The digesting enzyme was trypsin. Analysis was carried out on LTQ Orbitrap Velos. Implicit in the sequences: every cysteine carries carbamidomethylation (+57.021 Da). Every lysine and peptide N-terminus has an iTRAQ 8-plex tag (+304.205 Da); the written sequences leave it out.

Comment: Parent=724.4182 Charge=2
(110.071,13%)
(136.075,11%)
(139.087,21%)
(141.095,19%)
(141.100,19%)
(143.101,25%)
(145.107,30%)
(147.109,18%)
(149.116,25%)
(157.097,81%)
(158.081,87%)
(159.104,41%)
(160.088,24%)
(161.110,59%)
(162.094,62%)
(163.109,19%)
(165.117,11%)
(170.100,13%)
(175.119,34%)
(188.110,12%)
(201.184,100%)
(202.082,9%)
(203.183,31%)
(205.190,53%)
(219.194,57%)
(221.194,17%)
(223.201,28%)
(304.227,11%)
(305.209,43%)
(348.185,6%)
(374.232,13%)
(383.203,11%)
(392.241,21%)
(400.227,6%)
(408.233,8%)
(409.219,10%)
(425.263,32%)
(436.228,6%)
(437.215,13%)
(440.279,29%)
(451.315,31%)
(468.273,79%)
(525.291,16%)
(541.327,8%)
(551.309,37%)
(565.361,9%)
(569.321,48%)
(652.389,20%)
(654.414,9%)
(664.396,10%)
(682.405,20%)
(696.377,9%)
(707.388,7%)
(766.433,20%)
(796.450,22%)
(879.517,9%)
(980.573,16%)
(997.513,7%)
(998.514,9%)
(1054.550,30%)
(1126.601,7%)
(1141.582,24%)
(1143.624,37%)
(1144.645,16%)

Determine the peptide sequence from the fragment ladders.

The precursor at m/z 724.4182, charge 2+, has a neutral mass of 1446.822 Da.

Stepping through the y ions from the C-terminus, beginning from water plus a proton (19.018):
y1 451.315: +432.297 = K(+304.21)
y2 565.361: +114.046 = N
y3 652.389: +87.028 = S
y4 766.433: +114.044 = N
y5 879.517: +113.084 = L/I
y6 980.573: +101.056 = T
Last y ion to MH+: 467.26 = Y with the terminal +304.21

b series from the N-terminal end, starting value H+ (1.007):
b1 468.273: +467.266 = Y with the terminal +304.21
b2 569.321: +101.048 = T
b3 682.405: +113.084 = L/I
b4 796.450: +114.045 = N
b6 997.513: +201.063 = a gap, perhaps N + S
End of the b ladder to MH+ - H2O: 432.31 = K(+304.21)

Calculated mass 1446.829 Da; matched peptide YTINSNK. The masses do not tell L from I, so that choice is not read from the ladders.

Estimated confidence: 99%
Peak assignments:
mz,ion
136.08,immonium Y
305.21,whole tag
440.28,a1
451.32,y1
468.27,b1
541.33,a2
551.31,b2-H2O
565.36,y2
569.32,b2
652.39,y3
654.41,a3
664.40,b3-H2O
682.41,b3
766.43,y4
796.45,b4
879.52,y5
980.57,y6
997.51,b6